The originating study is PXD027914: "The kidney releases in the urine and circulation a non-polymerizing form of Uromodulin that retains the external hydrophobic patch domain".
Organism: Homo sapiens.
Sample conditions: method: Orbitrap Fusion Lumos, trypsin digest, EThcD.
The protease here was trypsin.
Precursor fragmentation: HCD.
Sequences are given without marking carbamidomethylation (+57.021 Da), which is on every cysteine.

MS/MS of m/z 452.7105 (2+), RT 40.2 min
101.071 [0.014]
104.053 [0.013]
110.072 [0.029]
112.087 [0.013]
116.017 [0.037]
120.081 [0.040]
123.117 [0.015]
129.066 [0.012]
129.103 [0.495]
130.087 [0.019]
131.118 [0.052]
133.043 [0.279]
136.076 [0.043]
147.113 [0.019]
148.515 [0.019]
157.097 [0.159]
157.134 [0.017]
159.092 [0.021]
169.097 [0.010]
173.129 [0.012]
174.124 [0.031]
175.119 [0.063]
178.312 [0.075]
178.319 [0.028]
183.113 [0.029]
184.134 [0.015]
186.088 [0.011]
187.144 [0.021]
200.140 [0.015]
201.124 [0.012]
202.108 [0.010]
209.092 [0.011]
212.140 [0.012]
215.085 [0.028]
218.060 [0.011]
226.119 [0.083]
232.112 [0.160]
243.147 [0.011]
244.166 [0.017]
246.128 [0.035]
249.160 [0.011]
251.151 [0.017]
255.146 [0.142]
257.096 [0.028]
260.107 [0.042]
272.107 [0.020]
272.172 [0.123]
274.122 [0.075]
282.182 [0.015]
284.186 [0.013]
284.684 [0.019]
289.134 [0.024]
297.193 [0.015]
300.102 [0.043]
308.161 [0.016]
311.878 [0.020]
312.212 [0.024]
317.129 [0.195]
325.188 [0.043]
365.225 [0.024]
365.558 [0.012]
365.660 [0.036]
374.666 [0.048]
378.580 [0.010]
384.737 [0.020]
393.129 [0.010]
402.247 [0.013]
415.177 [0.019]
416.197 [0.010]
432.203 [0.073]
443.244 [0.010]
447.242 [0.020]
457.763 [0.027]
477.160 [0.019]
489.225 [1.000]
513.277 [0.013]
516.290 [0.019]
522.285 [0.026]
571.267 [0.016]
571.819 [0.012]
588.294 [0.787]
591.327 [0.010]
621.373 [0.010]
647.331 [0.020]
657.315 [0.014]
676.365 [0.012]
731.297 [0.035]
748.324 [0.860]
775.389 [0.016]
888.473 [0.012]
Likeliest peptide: [+43.0058]-ICVGCPR, moderate
Neutral mass: 903.406 Da
Fragment assignments: 112.087 [imm R-NH3], 129.103 [a1], 133.043 [imm C(cam)], 157.097 [b1], 175.119 [y1], 218.060 [internal GC], 232.112 [internal CV-CO], 255.146 [y2-NH3], 260.107 [internal CV], 272.172 [y2], 289.134 [a2], 317.129 [b2], 374.666 [y6++], 415.177 [y3-NH3], 416.197 [b3], 432.203 [y3], 477.160 [internal CVGC], 489.225 [y4], 571.267 [y5-NH3], 588.294 [y5], 731.297 [y6-NH3], 748.324 [y6]